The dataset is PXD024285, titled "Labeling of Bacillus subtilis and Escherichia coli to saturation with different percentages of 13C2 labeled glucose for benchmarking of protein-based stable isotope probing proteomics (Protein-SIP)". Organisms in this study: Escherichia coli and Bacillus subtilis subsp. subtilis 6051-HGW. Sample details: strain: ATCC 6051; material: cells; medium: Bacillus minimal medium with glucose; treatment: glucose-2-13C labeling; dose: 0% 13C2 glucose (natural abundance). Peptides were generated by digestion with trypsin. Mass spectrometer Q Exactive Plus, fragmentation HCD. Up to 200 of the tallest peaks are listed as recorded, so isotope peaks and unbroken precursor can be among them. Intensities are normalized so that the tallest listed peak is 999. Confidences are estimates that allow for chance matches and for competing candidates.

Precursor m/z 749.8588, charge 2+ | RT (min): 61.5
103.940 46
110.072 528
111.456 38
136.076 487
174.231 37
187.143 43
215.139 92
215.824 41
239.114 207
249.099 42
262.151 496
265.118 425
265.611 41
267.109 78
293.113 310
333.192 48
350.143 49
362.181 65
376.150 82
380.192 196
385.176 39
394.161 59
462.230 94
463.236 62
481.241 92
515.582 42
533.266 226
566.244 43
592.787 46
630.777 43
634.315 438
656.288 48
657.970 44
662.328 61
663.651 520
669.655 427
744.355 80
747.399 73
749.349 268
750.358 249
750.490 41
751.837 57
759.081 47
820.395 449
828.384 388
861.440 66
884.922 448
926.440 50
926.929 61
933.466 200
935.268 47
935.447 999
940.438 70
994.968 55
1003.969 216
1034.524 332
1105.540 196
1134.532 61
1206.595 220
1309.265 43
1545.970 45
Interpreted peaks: immonium Y 136.076; a_2 265.118; b_2 293.113; y_2 333.192; b_3-H2O 376.150; b_3 394.161; b_5 566.244; y_5 662.328; y_7 820.395; y_8 933.466; y_9 1034.524
Putative peptide: YETATLASNSQWK (confidence 99%)
Calculated monoisotopic mass: 1497.7100 Da | Cleavages seen: 7 of 12 | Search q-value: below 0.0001 | Source protein: Amidase enhancer (lytB, Q02113) | Position in protein: 71-83 | Taxon: Bacillus subtilis | Precursor neutral mass: 1497.703 Da | Order not fixed by the main ion series: Y1-E2, A7-S8, N9-Q11, W12-K13